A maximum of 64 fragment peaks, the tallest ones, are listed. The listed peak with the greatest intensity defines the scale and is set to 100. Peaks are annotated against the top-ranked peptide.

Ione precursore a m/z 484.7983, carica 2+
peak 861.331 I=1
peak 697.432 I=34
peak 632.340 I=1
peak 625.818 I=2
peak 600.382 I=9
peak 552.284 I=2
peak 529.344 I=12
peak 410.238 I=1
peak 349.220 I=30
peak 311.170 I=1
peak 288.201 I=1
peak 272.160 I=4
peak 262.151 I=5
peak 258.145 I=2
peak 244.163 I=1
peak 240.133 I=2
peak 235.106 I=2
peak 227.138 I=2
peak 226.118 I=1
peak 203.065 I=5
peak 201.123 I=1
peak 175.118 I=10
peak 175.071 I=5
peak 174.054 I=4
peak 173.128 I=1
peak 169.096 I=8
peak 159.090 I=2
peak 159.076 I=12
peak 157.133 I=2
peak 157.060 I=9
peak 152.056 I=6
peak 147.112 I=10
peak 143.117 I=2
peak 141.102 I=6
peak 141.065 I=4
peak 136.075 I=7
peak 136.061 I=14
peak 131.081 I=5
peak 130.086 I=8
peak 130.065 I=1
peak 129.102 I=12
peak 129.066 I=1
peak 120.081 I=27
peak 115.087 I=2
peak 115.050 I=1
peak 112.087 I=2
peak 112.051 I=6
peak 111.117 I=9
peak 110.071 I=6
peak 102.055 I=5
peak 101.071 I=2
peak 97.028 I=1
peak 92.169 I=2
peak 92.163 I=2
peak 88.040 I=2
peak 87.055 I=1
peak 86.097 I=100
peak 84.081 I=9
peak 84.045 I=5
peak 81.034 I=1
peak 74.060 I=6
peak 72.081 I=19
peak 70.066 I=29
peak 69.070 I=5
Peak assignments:
y1 175.12
y2 288.20
y5 529.34
y6 600.38
y7 697.43
y7^2+ 349.22
b2 159.08
b3 272.16
b2-H2O 141.07
a2 131.08
a3 244.16
int AG-CO 101.07
int AG 129.07
int PA-CO 141.10
int PA 169.10
int PAG 226.12
int PAGLA 410.24
imm. P 70.07
imm. L/I 86.10
imm. R-NH3 112.09
Sequences that fit: {"SAIPAGLAIR": "near certain, 99%"}
Modified residues: none; Error: +0.6 ppm; Intensity explained: 56%; Protein match: Deoxyuridine 5'-triphosphate nucleotidohydrolase (dut, B8GVZ0); Protein positions: 2-11; Protein's organism: Caulobacter vibrioides; Measured neutral mass: 967.582 Da; Residues the ladder does not order: S1-A2, G6-A8

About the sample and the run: In terms of species, the sample is from Caulobacter vibrioides NA1000. Recorded for this sample: strain: NA1000; material: cells; genotype: wild type; time: exponential phase; medium: PYE; extract: SCX fraction, IMAC phosphopeptide enrichment. Proteins were proteolysed with trypsin. Instrument and fragmentation method: Q Exactive, HCD.